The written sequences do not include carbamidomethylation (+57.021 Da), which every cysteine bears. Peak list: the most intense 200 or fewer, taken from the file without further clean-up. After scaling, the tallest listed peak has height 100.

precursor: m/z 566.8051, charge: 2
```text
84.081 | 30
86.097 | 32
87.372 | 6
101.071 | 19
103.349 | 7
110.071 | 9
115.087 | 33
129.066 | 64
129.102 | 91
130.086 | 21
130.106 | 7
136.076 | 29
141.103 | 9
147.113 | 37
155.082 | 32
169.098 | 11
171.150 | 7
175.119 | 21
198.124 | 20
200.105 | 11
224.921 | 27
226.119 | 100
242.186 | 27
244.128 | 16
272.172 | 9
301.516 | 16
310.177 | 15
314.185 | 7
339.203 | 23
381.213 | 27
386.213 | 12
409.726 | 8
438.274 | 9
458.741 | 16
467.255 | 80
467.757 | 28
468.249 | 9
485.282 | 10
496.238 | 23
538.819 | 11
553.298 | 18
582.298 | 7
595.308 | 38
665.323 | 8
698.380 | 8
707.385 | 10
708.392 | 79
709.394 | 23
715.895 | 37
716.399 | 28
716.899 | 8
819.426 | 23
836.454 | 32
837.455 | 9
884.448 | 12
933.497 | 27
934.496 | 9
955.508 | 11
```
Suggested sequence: AGAPQIVDAYK
Confidence in the match: firm, 99%
Alternatives: nothing close
PTMs: none
Elemental formula: C51H81N13O16
Monoisotopic mass: 1131.5924 Da
Precursor mass error: +2.8 ppm
Bonds covered: 9 of 10
Precursor neutral mass: 1131.596 Da
Fragment ions: 147.113 is y(1), 310.177 is y(2), 381.213 is y(3), 496.238 is y(4), 595.308 is y(5), 708.392 is y(6), 836.454 is y(7), 933.497 is y(8), 467.255 is y(8)^2, 129.066 is b(2), 200.105 is b(3), 129.102 is y(1)-H2O, 130.086 is y(1)-NH3, 819.426 is y(7)-NH3, 409.726 is y(7)-H2O^2, 458.741 is y(8)-NH3^2, 101.071 is a(2), 141.103 is int AP-CO, 169.098 is int AP, 198.124 is int PQ-CO, 226.119 is int PQ, 339.203 is int PQI, 438.274 is int PQIV, 553.298 is int PQIVD, 84.081 is immonium K-NH3, 86.097 is immonium L/I, 136.076 is immonium Y, 130.106 is y(1)-H2O M+1, 467.757 is y(8)^2 M+1, 709.394 is y(6) M+1, 837.455 is y(7) M+1, 934.496 is y(8) M+1

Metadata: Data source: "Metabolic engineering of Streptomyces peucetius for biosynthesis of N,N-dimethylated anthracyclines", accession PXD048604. Organism(s): Streptomyces peucetius subsp. caesius. The proteins had been digested by trypsin. Peptides were fragmented with HCD and the spectra were recorded on Q Exactive HF.